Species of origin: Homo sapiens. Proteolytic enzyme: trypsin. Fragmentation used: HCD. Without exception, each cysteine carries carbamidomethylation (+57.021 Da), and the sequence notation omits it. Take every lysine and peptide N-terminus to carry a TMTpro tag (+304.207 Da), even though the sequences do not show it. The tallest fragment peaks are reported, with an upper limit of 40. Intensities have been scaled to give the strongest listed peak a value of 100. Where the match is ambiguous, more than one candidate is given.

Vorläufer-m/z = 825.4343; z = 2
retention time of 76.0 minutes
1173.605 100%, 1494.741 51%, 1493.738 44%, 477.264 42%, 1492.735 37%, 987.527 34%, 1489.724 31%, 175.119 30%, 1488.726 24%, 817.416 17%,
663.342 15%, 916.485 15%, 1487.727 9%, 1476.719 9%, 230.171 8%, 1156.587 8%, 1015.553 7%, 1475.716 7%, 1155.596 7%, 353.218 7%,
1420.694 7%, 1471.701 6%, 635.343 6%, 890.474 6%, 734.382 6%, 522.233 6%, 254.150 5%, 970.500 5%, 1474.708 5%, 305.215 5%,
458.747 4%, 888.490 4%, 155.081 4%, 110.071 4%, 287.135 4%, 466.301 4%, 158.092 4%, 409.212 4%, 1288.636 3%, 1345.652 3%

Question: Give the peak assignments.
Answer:
175.12: y1
522.23: y4
734.38: y6
890.47: y8
987.53: y9
1173.61: y10
1288.64: y11
477.26: b2
663.34: b3
817.42: b5
916.49: b6
1015.55: b7
158.09: y1-NH3
287.14: y2-NH3
970.50: y9-NH3
1155.60: y10-H2O
1156.59: y10-NH3
635.34: a3
888.49: a6
155.08: int PG
254.15: int PGV
353.22: int PGVV
466.30: int PGVVL
305.22: tag ion

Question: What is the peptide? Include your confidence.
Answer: GDWPGVVLSMER (prob. 99%)

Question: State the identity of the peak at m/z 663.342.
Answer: The ion observed at m/z 663.342 is b3. It represents the first 3 residues (GDW), charge 1+.

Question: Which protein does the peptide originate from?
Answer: Prolyl 3-hydroxylase 1 (P3H1, Q32P28), residues 49 to 60.

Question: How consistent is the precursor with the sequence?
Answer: m/z calculated: 825.4357. Resulting error: -1.6 ppm.

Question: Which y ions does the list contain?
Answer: y1, y4, y6, y8, y9, y10 and y11.